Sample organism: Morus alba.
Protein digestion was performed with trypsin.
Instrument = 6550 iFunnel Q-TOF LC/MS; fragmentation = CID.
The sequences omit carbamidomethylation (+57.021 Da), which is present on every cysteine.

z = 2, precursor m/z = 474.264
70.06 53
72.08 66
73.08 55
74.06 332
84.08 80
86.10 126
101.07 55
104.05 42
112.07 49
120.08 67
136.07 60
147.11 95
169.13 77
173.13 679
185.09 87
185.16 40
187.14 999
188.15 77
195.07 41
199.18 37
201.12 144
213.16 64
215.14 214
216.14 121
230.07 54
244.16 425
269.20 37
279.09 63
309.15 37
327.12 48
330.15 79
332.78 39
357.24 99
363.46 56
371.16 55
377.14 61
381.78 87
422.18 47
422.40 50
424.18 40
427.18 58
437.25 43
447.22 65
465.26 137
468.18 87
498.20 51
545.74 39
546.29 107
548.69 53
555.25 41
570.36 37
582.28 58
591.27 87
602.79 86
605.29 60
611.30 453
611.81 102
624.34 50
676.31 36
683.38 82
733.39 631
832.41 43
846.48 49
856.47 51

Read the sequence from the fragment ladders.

The precursor appears at m/z 474.264 with charge 2+; its neutral mass is 946.513 Da.

y ladder (C-terminus first), start = water + proton (19.018):
y1 147.11: +128.09 = K
y2 244.16: +97.05 = P
y? 733.39: +489.23 = a stretch that the mass alone does not identify
y? 846.48: +113.09 = L/I
Subtract the last y ion from the whole peptide (MH+): 101.04 = T

b ladder, starting at 1.007 for a proton, read from the N-terminus:
b2 215.14: +214.13 = a gap, perhaps L/I + T
b? 591.27: +376.13 = a stretch that the mass alone does not identify
Step from the last b ion to MH+ less water: 338.24 = a stretch that the mass alone does not identify

Given the precursor mass, the b ion at 591.27 and the y ion at 244.16 break bonds that are 113.10 apart: L/I

Result: TL{376.13}LPK, incomplete where a mass is shown. Read L as L or I.

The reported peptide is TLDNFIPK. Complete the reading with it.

DNF accounts for the 376.13 gap (calc. 376.138).
The whole peptide comes to 946.512 Da, against 946.513 measured.

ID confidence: 95%
Identified fragments:
* 70.06 = immonium P
* 74.06 = a1
* 84.08 = immonium K-17
* 86.10 = immonium L/I
* 120.08 = immonium F
* 147.11 = y1
* 187.14 = a2
* 188.15 = a2 M+1
* 215.14 = b2
* 244.16 = y2
* 377.14 = internal DNF
* 427.18 = b4-17
* 465.26 = prec-18^2
* 591.27 = b5
* 733.39 = y6
* 846.48 = y7